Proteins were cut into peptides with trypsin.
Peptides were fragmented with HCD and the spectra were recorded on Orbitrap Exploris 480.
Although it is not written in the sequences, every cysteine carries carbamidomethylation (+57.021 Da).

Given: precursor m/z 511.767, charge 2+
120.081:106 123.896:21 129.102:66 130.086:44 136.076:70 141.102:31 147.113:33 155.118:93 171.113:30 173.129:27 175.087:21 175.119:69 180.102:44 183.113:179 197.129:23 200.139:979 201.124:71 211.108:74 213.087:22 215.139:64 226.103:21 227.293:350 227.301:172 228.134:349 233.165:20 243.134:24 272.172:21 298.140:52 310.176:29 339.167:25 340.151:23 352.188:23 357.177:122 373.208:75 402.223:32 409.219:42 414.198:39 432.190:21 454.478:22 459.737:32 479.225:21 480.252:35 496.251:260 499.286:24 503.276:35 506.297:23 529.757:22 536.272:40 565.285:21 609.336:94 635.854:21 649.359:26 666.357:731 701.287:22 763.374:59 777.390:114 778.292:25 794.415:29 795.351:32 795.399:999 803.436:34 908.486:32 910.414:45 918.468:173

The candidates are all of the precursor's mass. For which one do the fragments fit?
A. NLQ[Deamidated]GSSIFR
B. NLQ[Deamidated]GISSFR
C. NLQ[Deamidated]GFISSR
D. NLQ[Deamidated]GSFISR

Candidate B, NLQ[Deamidated]GISSFR.

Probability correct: 0.99
Fragment matches: 795.40 = y7+ | 200.14 = a2+ | 666.36 = y6+ | 228.13 = b2+ | 496.25 = y4+ | 183.11 = IS-H2O internal | 357.18 = b3+ | 777.39 = y7-H2O+ | 120.08 = F immonium | 609.34 = y5+ | 211.11 = b2-NH3+ | 201.12 = IS internal | 175.12 = y1+ | 215.14 = LQ[Deamidated]-CO internal | 409.22 = y3+ | 414.20 = b4+ | 908.49 = y8+ | 171.11 = GI internal | 173.13 = IS-CO internal | 339.17 = b3-H2O+ | 243.13 = LQ[Deamidated] internal | 340.15 = b3-NH3+ | 479.23 = y4-NH3+